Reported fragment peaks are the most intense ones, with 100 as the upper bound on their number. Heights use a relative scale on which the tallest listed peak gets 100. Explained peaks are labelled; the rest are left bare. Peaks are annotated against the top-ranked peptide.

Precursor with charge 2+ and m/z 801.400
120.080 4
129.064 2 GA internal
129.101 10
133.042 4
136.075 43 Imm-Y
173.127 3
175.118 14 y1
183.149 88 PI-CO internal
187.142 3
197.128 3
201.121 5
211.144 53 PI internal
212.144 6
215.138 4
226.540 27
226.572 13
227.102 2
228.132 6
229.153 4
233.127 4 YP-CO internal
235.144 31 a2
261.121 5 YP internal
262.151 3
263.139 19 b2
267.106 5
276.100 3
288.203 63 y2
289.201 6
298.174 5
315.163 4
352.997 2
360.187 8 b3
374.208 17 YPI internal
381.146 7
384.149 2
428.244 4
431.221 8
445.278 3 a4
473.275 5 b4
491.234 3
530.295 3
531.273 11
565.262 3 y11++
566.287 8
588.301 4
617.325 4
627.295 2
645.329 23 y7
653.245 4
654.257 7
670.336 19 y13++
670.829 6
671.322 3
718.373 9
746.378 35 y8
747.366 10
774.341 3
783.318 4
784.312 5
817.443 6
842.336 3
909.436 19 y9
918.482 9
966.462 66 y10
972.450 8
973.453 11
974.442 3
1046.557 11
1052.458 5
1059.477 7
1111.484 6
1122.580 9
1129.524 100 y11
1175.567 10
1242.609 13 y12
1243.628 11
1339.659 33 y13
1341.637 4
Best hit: VYPIYGYTGGGADLR, firm
Modifications: none
Calculated mass: 1600.7886 Da
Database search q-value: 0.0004
Protein: L-asparaginase/GlutRNAGln amidotransferase subunit D (Ferpe_1903, H9UEK9)
Protein positions: 280-294
Organism: Fervidobacterium pennivorans
Observed mass: 1600.785 Da
Residues the ladder does not order: V1-Y2, G9-D13

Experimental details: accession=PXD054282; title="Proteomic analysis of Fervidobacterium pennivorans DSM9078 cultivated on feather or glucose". Species sampled: Fervidobacterium pennivorans DSM 9078. Sample details: strain: DSM 9078; genome: CP003260. The proteins were cleaved with trypsin. The data come from Orbitrap Exploris 480.